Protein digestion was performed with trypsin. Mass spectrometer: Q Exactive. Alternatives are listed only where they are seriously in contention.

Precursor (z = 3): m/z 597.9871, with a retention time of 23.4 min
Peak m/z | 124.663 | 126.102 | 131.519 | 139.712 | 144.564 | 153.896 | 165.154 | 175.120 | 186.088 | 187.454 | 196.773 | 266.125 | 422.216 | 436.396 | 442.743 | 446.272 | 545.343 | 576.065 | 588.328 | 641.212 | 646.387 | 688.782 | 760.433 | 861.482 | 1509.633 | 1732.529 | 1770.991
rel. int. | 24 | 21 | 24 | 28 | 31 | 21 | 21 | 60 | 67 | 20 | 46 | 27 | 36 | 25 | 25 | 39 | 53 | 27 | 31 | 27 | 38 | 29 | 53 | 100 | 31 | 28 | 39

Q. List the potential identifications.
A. ANVHTLTGHTNTVATVR
Reliability: 0.99
Other contenders: -

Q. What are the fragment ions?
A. 175.12 y(1), 186.09 b(2), 422.22 b(4), 446.27 y(4), 545.34 y(5), 646.39 y(6), 760.43 y(7), 861.48 y(8)

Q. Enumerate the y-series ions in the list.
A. y1, y4, y5, y6, y7 and y8.

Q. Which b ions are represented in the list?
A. b2 and b4.

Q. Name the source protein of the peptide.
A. Pleiotropic regulator 1 (plrg1, A0A8C4INM6), residues 318 to 334.

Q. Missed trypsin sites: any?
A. No, none.